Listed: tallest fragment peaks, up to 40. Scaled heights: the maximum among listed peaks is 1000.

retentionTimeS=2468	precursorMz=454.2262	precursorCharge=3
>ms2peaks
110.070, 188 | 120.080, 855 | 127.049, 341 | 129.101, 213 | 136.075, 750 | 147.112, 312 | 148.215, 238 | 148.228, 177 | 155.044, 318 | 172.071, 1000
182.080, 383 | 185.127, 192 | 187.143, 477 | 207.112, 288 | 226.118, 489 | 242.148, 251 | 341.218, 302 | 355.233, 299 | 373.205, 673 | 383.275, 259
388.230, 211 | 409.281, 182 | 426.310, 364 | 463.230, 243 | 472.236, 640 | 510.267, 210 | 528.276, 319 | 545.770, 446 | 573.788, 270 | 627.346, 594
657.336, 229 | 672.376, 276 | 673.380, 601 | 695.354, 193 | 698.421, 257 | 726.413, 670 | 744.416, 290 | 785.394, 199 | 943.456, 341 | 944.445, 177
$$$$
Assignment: GNVFGTQFHPEK
Estimated confidence: 99%
Not ruled out: none
Modified residues: none
Intensity explained: 40%
Fragment annotation: 110.070 = immonium H, 120.080 = immonium F, 129.101 = y1-H2O, 147.112 = y1, 155.044 = b2-NH3, 172.071 = b2, 373.205 = y3, 463.230 = y8-H2O(2+), 472.236 = y8(2+), 510.267 = y4, 545.770 = y9(2+), 657.336 = y5, 785.394 = y6, 943.456 = y8

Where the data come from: Species listed for the study: Yarrowia lipolytica and Rhodotorula toruloides. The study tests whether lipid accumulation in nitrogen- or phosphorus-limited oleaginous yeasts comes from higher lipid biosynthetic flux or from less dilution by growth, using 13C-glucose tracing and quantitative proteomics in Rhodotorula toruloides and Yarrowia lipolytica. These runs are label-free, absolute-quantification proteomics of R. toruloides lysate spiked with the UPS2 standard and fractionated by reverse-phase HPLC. Sample conditions: strain: IFO0880; material: cells; method: label-free data-dependent acquisition, Orbitrap Fusion Lumos. Enzymatic digestion was performed using trypsin. For these spectra the fragmentation method was HCD.